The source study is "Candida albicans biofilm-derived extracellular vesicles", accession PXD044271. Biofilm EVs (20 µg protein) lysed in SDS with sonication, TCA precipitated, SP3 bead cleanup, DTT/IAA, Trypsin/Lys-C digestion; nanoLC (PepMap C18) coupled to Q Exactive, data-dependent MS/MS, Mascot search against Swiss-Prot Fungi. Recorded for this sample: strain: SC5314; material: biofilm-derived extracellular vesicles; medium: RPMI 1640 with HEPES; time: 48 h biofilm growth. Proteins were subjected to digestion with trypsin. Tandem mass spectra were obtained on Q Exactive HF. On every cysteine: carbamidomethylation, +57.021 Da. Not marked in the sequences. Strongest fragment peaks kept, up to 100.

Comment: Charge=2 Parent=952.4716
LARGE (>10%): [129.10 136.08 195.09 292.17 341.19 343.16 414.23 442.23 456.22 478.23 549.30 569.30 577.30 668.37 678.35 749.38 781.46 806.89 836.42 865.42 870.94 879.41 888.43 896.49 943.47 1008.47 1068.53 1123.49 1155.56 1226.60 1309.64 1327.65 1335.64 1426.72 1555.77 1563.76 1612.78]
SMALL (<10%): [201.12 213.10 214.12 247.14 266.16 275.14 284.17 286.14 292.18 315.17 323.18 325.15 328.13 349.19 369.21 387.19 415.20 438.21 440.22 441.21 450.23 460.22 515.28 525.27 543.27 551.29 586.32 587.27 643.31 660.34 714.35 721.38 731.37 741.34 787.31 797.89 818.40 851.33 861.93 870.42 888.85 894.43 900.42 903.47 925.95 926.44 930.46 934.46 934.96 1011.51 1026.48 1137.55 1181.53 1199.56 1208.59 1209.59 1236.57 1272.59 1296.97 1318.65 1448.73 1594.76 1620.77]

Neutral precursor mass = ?
1902.929 Da. Working: subtract the proton mass 1.00728 from the m/z, then multiply by 2.

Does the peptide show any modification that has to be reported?
No reportable modification.

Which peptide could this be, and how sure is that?
YKGEVTASGDDLVIDGHK
Estimated confidence: almost certain, 99%

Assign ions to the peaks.
mz,ion
284.17,y2
341.19,y3
456.22,y4
569.30,y5
668.37,y6
781.46,y7
896.49,y8
1011.51,y9
1068.53,y10
1155.56,y11
1226.60,y12
1327.65,y13
1426.72,y14
1555.77,y15
1612.78,y16
806.89,y16^2+
870.94,y17^2+
292.17,b2
349.19,b3
478.23,b4
577.30,b5
678.35,b6
749.38,b7
836.42,b8
1008.47,b10
1123.49,b11
1236.57,b12
1335.64,b13
1448.73,b14
1563.76,b15
1620.77,b16
879.41,b17^2+
129.10,y1-18
266.16,y2-18
323.18,y3-18
438.21,y4-18
551.29,y5-18
1137.55,y11-18
1208.59,y12-18
1309.64,y13-18
1594.76,y16-18
797.89,y16-18^2+
861.93,y17-18^2+
275.14,b2-17
460.22,b4-18
660.34,b6-18
731.37,b7-18
818.40,b8-18
870.42,b17-18^2+
450.23,a4
549.30,a5
721.38,a7
943.47,precursor-18^2+
195.09,internal GH
201.12,internal VT
286.14,internal GEV
315.17,internal KGE
387.19,internal GEVT
414.23,internal KGEV
136.08,imm. Y
1209.59,y12-18 isotope